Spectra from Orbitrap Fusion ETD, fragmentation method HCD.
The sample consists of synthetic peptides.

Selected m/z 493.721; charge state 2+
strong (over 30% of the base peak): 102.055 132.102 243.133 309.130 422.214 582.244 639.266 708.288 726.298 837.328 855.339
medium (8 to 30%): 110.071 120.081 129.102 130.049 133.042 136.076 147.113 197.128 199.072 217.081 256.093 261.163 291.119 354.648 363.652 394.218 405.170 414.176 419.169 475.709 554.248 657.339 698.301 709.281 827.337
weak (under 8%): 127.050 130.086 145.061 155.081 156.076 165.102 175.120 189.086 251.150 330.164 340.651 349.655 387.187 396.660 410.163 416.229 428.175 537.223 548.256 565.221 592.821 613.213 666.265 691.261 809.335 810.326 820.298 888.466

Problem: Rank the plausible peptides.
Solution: GNHLC[Carbamidomethyl]GSEL
Match probability: 99%

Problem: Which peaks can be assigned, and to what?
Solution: E immonium 102.055; H immonium 110.071; internal GS-18 127.050; y1 132.102; C(cam) immonium 133.042; internal GS 145.061; internal SE-28 189.086; internal SE-18 199.072; internal SE 217.081; y2-18 243.133; internal HL 251.150; b3-18 291.119; b3 309.130; y3-18 330.164; b7-18^2+ 354.648; b7^2+ 363.652; y4-18 387.187; a4 394.218; b8-18^2+ 419.169; b4 422.214; b8^2+ 428.175; a5 554.248; b5 582.244; b6 639.266; a7 698.301; b7-18 708.288; b7-18 isotope 709.281; b7 726.298; a8 827.337; b8-18 837.328; b8 855.339

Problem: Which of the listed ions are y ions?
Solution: y1.

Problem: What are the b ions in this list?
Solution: b3, b4, b5, b6, b7 and b8.